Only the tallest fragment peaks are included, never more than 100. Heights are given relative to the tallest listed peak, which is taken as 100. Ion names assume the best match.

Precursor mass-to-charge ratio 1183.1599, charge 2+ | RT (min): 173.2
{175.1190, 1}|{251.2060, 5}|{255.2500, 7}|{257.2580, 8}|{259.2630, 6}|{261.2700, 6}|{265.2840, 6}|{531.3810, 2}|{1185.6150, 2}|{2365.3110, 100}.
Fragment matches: 175.12 [y1], 531.38 [b2], 2365.31 [precursor]
Peptide: [TMTpro]-ILPFLSTEQAADILMATAR
P(correct): 60%
Close rivals: nothing close
Observed mass: 2364.305 Da

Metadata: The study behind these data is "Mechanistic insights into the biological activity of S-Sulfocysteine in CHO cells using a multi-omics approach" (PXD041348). This sample is of Cricetulus griseus origin. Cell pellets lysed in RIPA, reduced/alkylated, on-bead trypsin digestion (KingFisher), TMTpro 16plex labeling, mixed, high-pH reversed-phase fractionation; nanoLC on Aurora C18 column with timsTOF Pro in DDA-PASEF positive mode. The sample: run type: fraction series; strain: CHO-K1 GS; material: cells; extract: tryptic peptides, high pH reversed-phase fraction; fraction: fraction 4. The protease here was trypsin. Instrument for these spectra: timsTOF Pro.